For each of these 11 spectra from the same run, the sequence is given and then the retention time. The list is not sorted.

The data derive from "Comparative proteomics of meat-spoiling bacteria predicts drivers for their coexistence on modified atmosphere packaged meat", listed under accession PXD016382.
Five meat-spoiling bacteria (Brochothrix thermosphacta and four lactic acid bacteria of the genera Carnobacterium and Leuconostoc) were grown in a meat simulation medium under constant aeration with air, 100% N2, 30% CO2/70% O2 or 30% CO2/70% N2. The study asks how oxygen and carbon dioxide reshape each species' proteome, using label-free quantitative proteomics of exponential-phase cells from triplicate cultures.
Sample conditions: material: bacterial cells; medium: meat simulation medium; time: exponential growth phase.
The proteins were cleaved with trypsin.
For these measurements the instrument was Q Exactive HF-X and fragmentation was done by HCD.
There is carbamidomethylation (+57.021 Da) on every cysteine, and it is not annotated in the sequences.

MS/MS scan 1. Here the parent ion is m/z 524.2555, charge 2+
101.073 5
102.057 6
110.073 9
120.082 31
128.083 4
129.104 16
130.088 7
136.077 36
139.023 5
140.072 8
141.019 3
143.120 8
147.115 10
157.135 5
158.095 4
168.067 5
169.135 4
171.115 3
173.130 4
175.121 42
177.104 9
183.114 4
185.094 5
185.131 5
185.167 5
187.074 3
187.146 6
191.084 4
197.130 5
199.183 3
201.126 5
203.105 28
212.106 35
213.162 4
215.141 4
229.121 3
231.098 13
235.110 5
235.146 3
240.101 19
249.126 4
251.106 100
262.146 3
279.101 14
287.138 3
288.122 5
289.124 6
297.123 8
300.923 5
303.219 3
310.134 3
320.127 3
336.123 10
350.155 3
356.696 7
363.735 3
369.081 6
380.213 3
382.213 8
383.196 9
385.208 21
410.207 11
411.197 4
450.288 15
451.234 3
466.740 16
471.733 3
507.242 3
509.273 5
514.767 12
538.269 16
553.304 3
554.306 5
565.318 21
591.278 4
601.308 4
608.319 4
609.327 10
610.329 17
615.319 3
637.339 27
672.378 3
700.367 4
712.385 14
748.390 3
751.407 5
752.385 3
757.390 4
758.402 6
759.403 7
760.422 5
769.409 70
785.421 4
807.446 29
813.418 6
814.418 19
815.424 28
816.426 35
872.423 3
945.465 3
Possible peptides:
#1 DYGFDFKR 99%
Fragment matches:
175.121 → y1
303.219 → y2
450.288 → y3
565.318 → y4
712.385 → y5
356.696 → y5(2+)
769.409 → y6
385.208 → y6(2+)
466.740 → y7(2+)
279.101 → b2
336.123 → b3
158.095 → y1-NH3
752.385 → y6-NH3
251.106 → a2
320.127 → int GFD
538.269 → int FDFK
120.082 → imm(F)
136.077 → imm(Y)
Retention time: 42.0 min

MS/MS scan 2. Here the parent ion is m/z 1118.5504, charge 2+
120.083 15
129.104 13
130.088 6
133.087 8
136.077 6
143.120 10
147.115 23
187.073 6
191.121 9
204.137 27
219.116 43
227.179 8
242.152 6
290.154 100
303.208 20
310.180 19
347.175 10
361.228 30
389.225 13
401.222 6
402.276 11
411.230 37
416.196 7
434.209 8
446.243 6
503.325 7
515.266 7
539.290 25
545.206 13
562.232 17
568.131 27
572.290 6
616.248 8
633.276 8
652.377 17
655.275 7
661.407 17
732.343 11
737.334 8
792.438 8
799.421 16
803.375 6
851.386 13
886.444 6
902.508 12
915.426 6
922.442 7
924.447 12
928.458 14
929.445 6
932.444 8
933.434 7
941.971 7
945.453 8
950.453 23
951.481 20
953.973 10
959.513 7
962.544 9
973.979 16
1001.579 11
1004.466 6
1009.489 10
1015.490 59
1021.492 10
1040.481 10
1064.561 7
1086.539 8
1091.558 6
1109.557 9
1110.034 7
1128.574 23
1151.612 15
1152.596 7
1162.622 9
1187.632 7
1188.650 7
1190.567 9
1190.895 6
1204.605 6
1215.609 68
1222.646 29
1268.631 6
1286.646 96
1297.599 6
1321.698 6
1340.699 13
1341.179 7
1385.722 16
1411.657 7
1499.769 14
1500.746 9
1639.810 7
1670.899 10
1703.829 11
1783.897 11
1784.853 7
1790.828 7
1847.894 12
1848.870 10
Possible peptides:
#1 FAAVGSGM[Oxidation]NVASLSEM[Oxidation]LQTYK 99%
Fragment matches:
147.115 → y1
310.180 → y2
411.230 → y3
539.290 → y4
652.377 → y5
799.421 → y6
928.458 → y7
1015.490 → y8
1128.574 → y9
1215.609 → y10
1286.646 → y11
1385.722 → y12
1499.769 → y13
1703.829 → y15
1847.894 → y17
924.447 → y17(2+)
973.979 → y18(2+)
1009.489 → y19(2+)
219.116 → b2
290.154 → b3
389.225 → b4
446.243 → b5
737.334 → b8
851.386 → b9
950.453 → b10
1021.492 → b11
129.104 → y1-H2O
130.088 → y1-NH3
1151.612 → y10-CH4SO
1222.646 → y11-CH4SO
1268.631 → y11-H2O
915.426 → y17-H2O(2+)
941.971 → y18-CH4SO(2+)
515.266 → b6-H2O
572.290 → b7-H2O
932.444 → b10-H2O
933.434 → b10-NH3
1004.466 → b11-NH3
191.121 → a2
361.228 → a4
1109.557 → prec-H2O(2+)
1110.034 → prec-NH3(2+)
242.152 → int LQ
120.083 → imm(F)
136.077 → imm(Y)
Retention time: 52.5 min

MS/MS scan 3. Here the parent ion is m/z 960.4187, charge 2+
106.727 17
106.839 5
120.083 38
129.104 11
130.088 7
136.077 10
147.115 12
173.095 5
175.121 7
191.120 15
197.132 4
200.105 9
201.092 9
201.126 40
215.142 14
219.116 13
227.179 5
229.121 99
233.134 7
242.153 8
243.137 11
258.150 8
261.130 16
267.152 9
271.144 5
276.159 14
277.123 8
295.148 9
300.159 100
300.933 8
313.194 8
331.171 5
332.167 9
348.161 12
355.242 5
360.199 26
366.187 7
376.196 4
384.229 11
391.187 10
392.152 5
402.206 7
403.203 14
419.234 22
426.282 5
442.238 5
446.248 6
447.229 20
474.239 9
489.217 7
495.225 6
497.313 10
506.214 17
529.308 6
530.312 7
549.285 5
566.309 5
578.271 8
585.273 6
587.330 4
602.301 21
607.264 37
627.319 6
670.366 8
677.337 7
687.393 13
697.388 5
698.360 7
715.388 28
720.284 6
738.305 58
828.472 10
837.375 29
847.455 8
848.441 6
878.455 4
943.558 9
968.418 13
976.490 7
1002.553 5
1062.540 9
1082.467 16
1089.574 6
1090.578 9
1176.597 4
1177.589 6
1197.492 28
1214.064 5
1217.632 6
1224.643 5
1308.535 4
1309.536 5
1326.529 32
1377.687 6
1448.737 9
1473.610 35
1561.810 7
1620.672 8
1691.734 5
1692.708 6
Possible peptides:
#1 VEAFFEDNMVMTDDEK 99%
Fragment matches:
147.115 → y1
276.159 → y2
391.187 → y3
506.214 → y4
607.264 → y5
738.305 → y6
837.375 → y7
968.418 → y8
1082.467 → y9
1197.492 → y10
1326.529 → y11
1473.610 → y12
1620.672 → y13
229.121 → b2
300.159 → b3
447.229 → b4
129.104 → y1-H2O
130.088 → y1-NH3
258.150 → y2-H2O
1308.535 → y11-H2O
201.126 → a2
419.234 → a4
191.120 → int AF-CO
219.116 → int AF
267.152 → int FF-CO
277.123 → int FE
295.148 → int FF
332.167 → int VMT
348.161 → int EAF
366.187 → int AFF
392.152 → int FED
120.083 → imm(F)
1309.536 → y11-H2O isotope
Retention time: 53.8 min

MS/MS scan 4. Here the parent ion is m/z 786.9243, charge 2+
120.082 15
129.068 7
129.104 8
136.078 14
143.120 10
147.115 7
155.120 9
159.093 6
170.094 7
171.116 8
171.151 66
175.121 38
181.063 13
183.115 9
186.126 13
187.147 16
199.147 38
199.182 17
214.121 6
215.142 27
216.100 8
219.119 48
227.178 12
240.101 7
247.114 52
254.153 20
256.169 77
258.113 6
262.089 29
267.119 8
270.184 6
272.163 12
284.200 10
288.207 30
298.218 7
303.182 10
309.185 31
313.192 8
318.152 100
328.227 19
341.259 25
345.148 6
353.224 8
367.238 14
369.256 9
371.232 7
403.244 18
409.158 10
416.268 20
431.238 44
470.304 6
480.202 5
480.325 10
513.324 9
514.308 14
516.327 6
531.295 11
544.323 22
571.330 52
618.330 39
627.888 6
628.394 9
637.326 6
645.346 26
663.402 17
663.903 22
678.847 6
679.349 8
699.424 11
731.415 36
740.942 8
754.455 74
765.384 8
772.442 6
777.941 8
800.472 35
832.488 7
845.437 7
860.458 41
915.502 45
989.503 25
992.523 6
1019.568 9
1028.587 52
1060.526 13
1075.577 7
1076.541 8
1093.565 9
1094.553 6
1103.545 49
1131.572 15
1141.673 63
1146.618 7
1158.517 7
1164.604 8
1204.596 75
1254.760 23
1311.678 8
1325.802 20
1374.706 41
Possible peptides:
#1 VVGLTNEELSDLQR 99%
Fragment matches:
175.121 → y1
303.182 → y2
416.268 → y3
531.295 → y4
618.330 → y5
731.415 → y6
860.458 → y7
989.503 → y8
1103.545 → y9
1204.596 → y10
1374.706 → y12
199.147 → b2
256.169 → b3
369.256 → b4
470.304 → b5
678.847 → y12-H2O(2+)
679.349 → y12-NH3(2+)
171.151 → a2
341.259 → a4
254.153 → int GLT-H2O
270.184 → int VGL
272.163 → int GLT
345.148 → int TNE
371.232 → int VGLT
Likely co-fragmented peptide: M[Oxidation]VAILLDTKGPEIR [z=2] - b2 247.114, y2 288.207, b3 318.152, b4 431.238, y4 514.308, b5 544.323, y5 571.330, y6 699.424, b7 772.442, y7 800.472, y8 915.502, y9 1028.587, y10 1141.673, y11 1254.760, y12 1325.802
Retention time: 48.3 min

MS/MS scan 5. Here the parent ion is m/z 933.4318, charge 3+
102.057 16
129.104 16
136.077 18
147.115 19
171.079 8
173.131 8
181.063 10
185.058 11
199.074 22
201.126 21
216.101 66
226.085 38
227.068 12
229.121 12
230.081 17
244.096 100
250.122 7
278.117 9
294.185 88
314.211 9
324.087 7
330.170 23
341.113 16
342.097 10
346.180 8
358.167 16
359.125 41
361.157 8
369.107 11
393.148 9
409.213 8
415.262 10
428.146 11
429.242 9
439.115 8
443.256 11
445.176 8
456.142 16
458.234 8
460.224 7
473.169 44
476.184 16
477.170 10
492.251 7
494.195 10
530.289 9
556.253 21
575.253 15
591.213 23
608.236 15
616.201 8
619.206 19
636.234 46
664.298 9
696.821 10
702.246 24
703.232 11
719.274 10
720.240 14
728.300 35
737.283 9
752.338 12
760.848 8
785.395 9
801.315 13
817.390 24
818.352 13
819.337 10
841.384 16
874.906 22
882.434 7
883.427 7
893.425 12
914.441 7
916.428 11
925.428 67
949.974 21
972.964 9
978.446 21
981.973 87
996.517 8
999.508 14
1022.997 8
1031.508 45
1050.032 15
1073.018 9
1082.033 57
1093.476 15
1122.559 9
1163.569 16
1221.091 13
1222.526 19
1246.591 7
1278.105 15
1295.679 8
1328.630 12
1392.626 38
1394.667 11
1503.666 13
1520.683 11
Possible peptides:
#1 NEDNYTVLTDIQGLEDHLGDM[Oxidation]DFK 99%
Fragment matches:
147.115 → y1
294.185 → y2
409.213 → y3
556.253 → y4
728.300 → y6
841.384 → y7
978.446 → y8
1093.476 → y9
1222.526 → y10
1392.626 → y12
696.821 → y12(2+)
1520.683 → y13
760.848 → y13(2+)
817.390 → y14(2+)
874.906 → y15(2+)
925.428 → y16(2+)
981.973 → y17(2+)
1031.508 → y18(2+)
1082.033 → y19(2+)
1163.569 → y20(2+)
1278.105 → y22(2+)
244.096 → b2
359.125 → b3
473.169 → b4
636.234 → b5
737.283 → b6
129.104 → y1-H2O
492.251 → y4-CH4SO
664.298 → y6-CH4SO
1328.630 → y12-CH4SO
1503.666 → y13-NH3
752.338 → y13-NH3(2+)
785.395 → y14-CH4SO(2+)
893.425 → y16-CH4SO(2+)
916.428 → y16-H2O(2+)
949.974 → y17-CH4SO(2+)
972.964 → y17-H2O(2+)
999.508 → y18-CH4SO(2+)
1022.997 → y18-NH3(2+)
1050.032 → y19-CH4SO(2+)
1073.018 → y19-H2O(2+)
226.085 → b2-H2O
227.068 → b2-NH3
341.113 → b3-H2O
342.097 → b3-NH3
456.142 → b4-NH3
619.206 → b5-NH3
719.274 → b6-H2O
216.101 → a2
445.176 → a4
608.236 → a5
173.131 → int TV-CO
201.126 → int TV
229.121 → int DI
230.081 → int DN
250.122 → int NY-CO
278.117 → int NY
314.211 → int TVL
330.170 → int LTD
358.167 → int LED
393.148 → int DNY
415.262 → int TVLT
429.242 → int VLTD
443.256 → int LTDI
458.234 → int TDIQ
494.195 → int DNYT
102.057 → imm(E)
136.077 → imm(Y)
Retention time: 60.5 min

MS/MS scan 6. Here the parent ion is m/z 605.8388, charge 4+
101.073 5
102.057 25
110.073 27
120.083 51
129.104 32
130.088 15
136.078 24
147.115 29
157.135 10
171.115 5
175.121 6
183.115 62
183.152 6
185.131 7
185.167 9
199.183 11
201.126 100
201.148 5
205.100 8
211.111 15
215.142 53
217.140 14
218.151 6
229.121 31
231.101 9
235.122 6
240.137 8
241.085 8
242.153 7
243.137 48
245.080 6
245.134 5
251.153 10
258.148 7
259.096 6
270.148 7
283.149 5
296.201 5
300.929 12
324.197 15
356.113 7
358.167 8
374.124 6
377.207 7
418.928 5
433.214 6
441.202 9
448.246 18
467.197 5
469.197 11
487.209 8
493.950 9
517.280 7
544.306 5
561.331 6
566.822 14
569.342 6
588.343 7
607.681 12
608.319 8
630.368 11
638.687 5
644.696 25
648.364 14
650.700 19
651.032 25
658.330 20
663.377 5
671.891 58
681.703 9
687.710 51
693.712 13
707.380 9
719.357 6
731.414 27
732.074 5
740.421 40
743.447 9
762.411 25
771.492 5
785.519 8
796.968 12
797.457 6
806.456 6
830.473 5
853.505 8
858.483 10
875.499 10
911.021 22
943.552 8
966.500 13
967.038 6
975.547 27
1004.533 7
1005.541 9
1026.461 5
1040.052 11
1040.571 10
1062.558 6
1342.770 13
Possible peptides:
#1 EVLEEDLIHPLKEINSIATEK 99%
Fragment matches:
147.115 → y1
377.207 → y3
448.246 → y4
561.331 → y5
648.364 → y6
762.411 → y7
875.499 → y8
1004.533 → y9
566.822 → y10(2+)
1342.770 → y12
671.891 → y12(2+)
740.421 → y13(2+)
493.950 → y13(3+)
796.968 → y14(2+)
853.505 → y15(2+)
569.342 → y15(3+)
911.021 → y16(2+)
607.681 → y16(3+)
975.547 → y17(2+)
650.700 → y17(3+)
693.712 → y18(3+)
229.121 → b2
129.104 → y1-H2O
130.088 → y1-NH3
258.148 → y2-H2O
544.306 → y5-NH3
663.377 → y12-NH3(2+)
731.414 → y13-H2O(2+)
967.038 → y17-NH3(2+)
211.111 → b2-H2O
324.197 → b3-H2O
102.057 → a1
201.126 → a2
157.135 → int IA-CO
185.131 → int IA
215.142 → int LE-CO
231.101 → int TE
235.122 → int HP
241.085 → int EE-H2O
243.137 → int LE
245.080 → int ED
251.153 → int IH
259.096 → int EE
356.113 → int EED-H2O
358.167 → int EDL
374.124 → int EED
487.209 → int LEED
110.073 → imm(H)
651.032 → y17(3+) isotope
Likely co-fragmented peptide: FGFDLLNGQAK [z=2] - b2 205.100, y2 218.151, b4 467.197, y5 517.280, y6 630.368, y7 743.447, y8 858.483
Retention time: 55.8 min

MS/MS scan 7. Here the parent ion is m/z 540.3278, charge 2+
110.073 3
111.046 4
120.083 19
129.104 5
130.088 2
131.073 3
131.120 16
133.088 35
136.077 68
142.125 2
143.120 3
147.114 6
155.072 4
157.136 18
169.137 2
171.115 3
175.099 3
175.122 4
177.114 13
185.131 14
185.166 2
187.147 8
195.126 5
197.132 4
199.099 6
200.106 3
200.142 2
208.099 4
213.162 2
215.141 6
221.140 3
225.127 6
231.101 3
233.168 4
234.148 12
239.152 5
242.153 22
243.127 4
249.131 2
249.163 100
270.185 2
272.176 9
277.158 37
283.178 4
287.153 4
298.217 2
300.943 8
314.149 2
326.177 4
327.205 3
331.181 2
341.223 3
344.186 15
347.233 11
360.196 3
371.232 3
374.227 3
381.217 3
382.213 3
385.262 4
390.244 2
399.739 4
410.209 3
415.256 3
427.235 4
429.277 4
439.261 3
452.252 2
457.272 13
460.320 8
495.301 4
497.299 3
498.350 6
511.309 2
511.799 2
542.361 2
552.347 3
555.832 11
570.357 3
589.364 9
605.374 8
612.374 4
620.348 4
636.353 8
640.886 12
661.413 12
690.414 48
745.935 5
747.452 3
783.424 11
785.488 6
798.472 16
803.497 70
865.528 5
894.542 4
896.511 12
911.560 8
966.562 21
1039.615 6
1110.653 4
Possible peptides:
#1 LYLTELLSK 99%
Fragment matches:
147.114 → y1
234.148 → y2
347.233 → y3
460.320 → y4
589.364 → y5
690.414 → y6
803.497 → y7
966.562 → y8
277.158 → b2
390.244 → b3
129.104 → y1-H2O
130.088 → y1-NH3
785.488 → y7-H2O
249.163 → a2
187.147 → int LT-CO
197.132 → int LT-H2O
215.141 → int LT
231.101 → int TE
326.177 → int LTE-H2O
344.186 → int LTE
457.272 → int LTEL
136.077 → imm(Y)
Likely co-fragmented peptide: LQVGLAQLHYLLPR [z=3] - y1 175.122, b2 242.153, y2 272.176, b3 341.223, y3 385.262, y5 661.413, y6 798.472, y7 911.560, y8 1039.615, y9 1110.653
Retention time: 57.7 min

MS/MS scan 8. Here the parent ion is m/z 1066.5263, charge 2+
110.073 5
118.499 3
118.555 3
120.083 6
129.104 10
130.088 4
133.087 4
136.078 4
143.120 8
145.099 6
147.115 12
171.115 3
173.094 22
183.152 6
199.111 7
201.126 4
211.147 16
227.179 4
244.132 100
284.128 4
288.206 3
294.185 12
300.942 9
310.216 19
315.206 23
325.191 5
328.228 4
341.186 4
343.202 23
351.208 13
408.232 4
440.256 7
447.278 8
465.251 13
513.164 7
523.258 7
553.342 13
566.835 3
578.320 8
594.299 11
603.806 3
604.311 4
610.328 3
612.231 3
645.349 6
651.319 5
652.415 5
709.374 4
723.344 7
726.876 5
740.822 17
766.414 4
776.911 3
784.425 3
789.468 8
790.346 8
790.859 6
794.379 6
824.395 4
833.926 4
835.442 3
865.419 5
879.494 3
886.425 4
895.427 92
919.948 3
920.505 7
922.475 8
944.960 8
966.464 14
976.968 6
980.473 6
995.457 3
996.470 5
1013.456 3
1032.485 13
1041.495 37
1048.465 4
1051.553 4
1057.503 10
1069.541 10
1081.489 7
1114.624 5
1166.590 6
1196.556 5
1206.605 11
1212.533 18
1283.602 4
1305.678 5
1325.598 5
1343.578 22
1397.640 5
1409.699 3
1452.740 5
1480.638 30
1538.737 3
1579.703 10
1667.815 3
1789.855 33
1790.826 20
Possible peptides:
#1 TAAVPIVHMMDTAAEEGNFK 99%
Fragment matches:
147.115 → y1
294.185 → y2
408.232 → y3
465.251 → y4
594.299 → y5
723.344 → y6
794.379 → y7
865.419 → y8
966.464 → y9
1081.489 → y10
1212.533 → y11
1343.578 → y12
1480.638 → y13
740.822 → y13(2+)
1579.703 → y14
790.346 → y14(2+)
1789.855 → y16
895.427 → y16(2+)
944.960 → y17(2+)
980.473 → y18(2+)
173.094 → b2
244.132 → b3
343.202 → b4
440.256 → b5
553.342 → b6
652.415 → b7
789.468 → b8
920.505 → b9
1051.553 → b10
1166.590 → b11
1409.699 → b14
1538.737 → b15
1667.815 → b16
919.948 → b18(2+)
129.104 → y1-H2O
130.088 → y1-NH3
886.425 → y16-H2O(2+)
325.191 → b4-H2O
145.099 → a2
315.206 → a4
1057.503 → prec-H2O(2+)
143.120 → int AV-CO
171.115 → int AV
183.152 → int PI-CO
211.147 → int PI
310.216 → int VPI
447.278 → int PIVH
578.320 → int PIVHM
110.073 → imm(H)
120.083 → imm(F)
Retention time: 54.3 min

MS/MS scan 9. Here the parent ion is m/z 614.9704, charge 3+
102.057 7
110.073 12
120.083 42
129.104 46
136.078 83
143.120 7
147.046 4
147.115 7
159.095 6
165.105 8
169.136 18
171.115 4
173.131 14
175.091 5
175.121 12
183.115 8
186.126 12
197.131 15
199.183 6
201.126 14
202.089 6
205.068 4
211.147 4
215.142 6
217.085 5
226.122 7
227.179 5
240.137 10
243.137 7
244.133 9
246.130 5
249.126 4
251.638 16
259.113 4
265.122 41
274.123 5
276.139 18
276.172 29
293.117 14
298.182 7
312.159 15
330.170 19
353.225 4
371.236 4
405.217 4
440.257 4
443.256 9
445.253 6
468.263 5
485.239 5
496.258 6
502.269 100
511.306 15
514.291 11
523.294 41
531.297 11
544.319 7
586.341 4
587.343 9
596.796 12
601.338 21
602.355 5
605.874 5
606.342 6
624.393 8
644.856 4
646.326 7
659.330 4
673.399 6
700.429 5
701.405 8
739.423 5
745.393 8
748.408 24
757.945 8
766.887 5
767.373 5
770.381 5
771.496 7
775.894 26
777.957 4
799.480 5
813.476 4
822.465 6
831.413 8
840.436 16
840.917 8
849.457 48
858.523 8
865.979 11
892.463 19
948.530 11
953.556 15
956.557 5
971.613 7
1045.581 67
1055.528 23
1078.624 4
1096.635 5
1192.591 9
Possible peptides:
#1 YEGTSLHYFVDNLER 99%
Fragment matches:
175.121 → y1
531.297 → y4
646.326 → y5
745.393 → y6
892.463 → y7
1055.528 → y8
1192.591 → y9
596.796 → y9(2+)
775.894 → y13(2+)
293.117 → b2
766.887 → y13-H2O(2+)
767.373 → y13-NH3(2+)
831.413 → y14-H2O(2+)
265.122 → a2
102.057 → imm(E)
110.073 → imm(H)
120.083 → imm(F)
136.078 → imm(Y)
Likely co-fragmented peptide: FQLTDIPAAPR [z=2] - b2 276.139, y5 511.306, y6 624.393, y7 739.423, y9 953.556
Retention time: 51.2 min

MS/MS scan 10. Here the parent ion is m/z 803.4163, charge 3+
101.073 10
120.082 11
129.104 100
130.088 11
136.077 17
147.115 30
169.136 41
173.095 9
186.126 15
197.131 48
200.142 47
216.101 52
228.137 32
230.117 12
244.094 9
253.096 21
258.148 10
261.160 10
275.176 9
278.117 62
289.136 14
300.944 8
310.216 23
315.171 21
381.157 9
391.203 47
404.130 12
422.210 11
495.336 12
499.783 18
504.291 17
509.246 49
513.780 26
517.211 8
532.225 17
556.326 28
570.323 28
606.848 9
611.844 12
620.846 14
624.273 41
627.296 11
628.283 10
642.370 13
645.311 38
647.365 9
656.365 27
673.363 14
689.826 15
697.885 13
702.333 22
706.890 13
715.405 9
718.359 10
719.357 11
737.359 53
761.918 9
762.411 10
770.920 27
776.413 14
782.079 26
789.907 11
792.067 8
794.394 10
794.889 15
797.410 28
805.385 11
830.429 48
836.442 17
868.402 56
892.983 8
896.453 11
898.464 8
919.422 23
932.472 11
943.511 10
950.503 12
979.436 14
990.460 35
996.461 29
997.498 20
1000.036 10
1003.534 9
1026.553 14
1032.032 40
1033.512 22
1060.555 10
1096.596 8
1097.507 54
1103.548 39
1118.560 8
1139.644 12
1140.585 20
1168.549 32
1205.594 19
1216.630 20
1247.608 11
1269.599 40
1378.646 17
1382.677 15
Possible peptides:
#1 KCNELGKPVITATQMLDSM[Oxidation]QK 99%
Fragment matches:
147.115 → y1
275.176 → y2
422.210 → y3
509.246 → y4
624.273 → y5
737.359 → y6
868.402 → y7
996.461 → y8
1097.507 → y9
1168.549 → y10
1269.599 → y11
1382.677 → y12
789.907 → y14(2+)
1003.534 → y18(2+)
1060.555 → y19(2+)
289.136 → b2
532.225 → b4
645.311 → b5
702.333 → b6
830.429 → b7
1026.553 → b9
513.780 → b9(2+)
1139.644 → b10
570.323 → b10(2+)
620.846 → b11(2+)
656.365 → b12(2+)
706.890 → b13(2+)
770.920 → b14(2+)
836.442 → b15(2+)
892.983 → b16(2+)
950.503 → b17(2+)
129.104 → y1-H2O
130.088 → y1-NH3
258.148 → y2-NH3
673.363 → y6-CH4SO
979.436 → y8-NH3
1033.512 → y9-CH4SO
1205.594 → y11-CH4SO
627.296 → b5-H2O
628.283 → b5-NH3
611.844 → b11-H2O(2+)
647.365 → b12-H2O(2+)
697.885 → b13-H2O(2+)
761.918 → b14-H2O(2+)
762.411 → b14-NH3(2+)
782.079 → prec-CH4SO(3+)
797.410 → prec-H2O(3+)
169.136 → int PV-CO
173.095 → int TA
186.126 → int GK
197.131 → int PV
216.101 → int NE-CO
230.117 → int TQ
244.094 → int NE
310.216 → int PVI
404.130 → int CNE
517.211 → int CNEL
101.073 → imm(Q)
Retention time: 44.9 min

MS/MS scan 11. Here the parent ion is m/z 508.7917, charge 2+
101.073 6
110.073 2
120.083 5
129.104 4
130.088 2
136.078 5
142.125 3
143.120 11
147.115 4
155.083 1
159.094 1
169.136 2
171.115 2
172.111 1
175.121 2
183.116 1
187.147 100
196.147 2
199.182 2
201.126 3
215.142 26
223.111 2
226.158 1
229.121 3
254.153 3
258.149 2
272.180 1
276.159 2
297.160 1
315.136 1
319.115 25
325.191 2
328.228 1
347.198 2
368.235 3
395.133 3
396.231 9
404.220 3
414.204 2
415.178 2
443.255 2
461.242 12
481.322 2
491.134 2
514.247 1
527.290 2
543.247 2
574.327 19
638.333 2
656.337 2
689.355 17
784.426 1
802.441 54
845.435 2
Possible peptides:
#1 TILDIGGAEK 99%
Fragment matches:
147.115 → y1
276.159 → y2
347.198 → y3
404.220 → y4
461.242 → y5
574.327 → y6
689.355 → y7
802.441 → y8
215.142 → b2
328.228 → b3
443.255 → b4
129.104 → y1-H2O
130.088 → y1-NH3
258.149 → y2-H2O
784.426 → y8-H2O
187.147 → a2
143.120 → int IG-CO
171.115 → int IG
201.126 → int LD-CO
229.121 → int LD
315.136 → int GGAE
Retention time: 44.4 min